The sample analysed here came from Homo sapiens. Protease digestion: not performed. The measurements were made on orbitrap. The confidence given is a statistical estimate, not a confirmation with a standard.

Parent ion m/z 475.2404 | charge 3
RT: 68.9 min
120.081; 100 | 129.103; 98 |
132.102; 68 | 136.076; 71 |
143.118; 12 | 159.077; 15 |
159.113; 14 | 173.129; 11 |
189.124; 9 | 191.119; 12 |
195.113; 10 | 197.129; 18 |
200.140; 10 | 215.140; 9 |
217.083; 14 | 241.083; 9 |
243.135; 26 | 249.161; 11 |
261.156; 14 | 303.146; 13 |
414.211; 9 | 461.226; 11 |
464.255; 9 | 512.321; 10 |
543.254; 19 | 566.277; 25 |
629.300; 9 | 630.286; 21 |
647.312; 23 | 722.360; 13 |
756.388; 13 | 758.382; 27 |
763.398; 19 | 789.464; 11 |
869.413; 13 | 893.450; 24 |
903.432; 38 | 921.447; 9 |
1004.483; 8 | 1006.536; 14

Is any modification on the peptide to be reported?
None to report.

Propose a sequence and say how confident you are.
REQESKYIEEL - confident, 99%

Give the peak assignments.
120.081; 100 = none | 129.103; 98 = none |
132.102; 68 = y1 | 136.076; 71 = imm. Y |
143.118; 12 = none | 159.077; 15 = none |
159.113; 14 = none | 173.129; 11 = none |
189.124; 9 = none | 191.119; 12 = none |
195.113; 10 = none | 197.129; 18 = none |
200.140; 10 = none | 215.140; 9 = none |
217.083; 14 = none | 241.083; 9 = none |
243.135; 26 = y2-H2O | 249.161; 11 = none |
261.156; 14 = none | 303.146; 13 = none |
414.211; 9 = b3 | 461.226; 11 = b7++ |
464.255; 9 = none | 512.321; 10 = none |
543.254; 19 = b4 | 566.277; 25 = none |
629.300; 9 = none | 630.286; 21 = b5 |
647.312; 23 = none | 722.360; 13 = none |
756.388; 13 = none | 758.382; 27 = b6 |
763.398; 19 = none | 789.464; 11 = none |
869.413; 13 = none | 893.450; 24 = a7 |
903.432; 38 = b7-H2O | 921.447; 9 = b7 |
1004.483; 8 = none | 1006.536; 14 = none

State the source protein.
Nuclear receptor coactivator 3 (NCOA3, Q9Y6Q9), residues 38 to 48.

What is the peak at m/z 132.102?
Peak at m/z 132.102, assigned y1: the last residue (L), charge 1+.

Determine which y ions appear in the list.
y1.